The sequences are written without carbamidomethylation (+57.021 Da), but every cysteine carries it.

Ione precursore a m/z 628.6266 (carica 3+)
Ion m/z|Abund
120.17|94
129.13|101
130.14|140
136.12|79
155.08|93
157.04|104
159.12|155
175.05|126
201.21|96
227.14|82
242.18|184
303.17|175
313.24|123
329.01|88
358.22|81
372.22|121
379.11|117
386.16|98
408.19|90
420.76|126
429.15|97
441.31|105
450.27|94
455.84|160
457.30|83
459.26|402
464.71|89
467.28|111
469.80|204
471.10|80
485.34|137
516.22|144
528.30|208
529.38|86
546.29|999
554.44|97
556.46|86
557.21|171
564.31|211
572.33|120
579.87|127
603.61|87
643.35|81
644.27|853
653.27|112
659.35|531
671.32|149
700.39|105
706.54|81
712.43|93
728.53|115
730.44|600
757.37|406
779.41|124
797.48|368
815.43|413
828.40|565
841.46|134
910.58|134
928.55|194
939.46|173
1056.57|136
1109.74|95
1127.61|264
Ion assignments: 175.05 = y1; 303.17 = y2; 557.21 = y4; 644.27 = y5; 757.37 = y6; 828.40 = y7; 485.34 = b5; 572.33 = b6; 671.32 = b7; 815.43 = b9; 408.19 = b9^2; 928.55 = b10; 464.71 = b10^2; 1056.57 = b11; 1127.61 = b12; 564.31 = b12^2; 372.22 = y3-H3PO4; 459.26 = y4-H3PO4; 546.29 = y5-H3PO4; 659.35 = y6-H3PO4; 730.44 = y7-H3PO4; 939.46 = y8-NH3; 467.28 = b5-H2O; 455.84 = b10-H2O^2; 313.24 = a3; 457.30 = a5; 643.35 = a7; 700.39 = y13^2 or a8; 159.12 = imm W
Peptide call: WGPGSSVGSLQALSSS[+79.9663]QR, 90%; or WGPGSSVGSLQALSS[+79.9663]SQR, 5%
Mods: phosphorylation on S16 | Theoretical neutral mass: 1882.8575 Da | Error: +0.3 ppm | Matched intensity: 65% | Residues whose order the peaks leave open: W1-S5, G8-S9, S15-S16

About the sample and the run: Sample origin: Homo sapiens. The sample: material: fresh frozen brain tissue; clinical group: glioblastoma multiforme. Data acquired on Orbitrap Fusion Lumos. Low-resolution MS/MS; allow 0.5 m/z on fragment masses.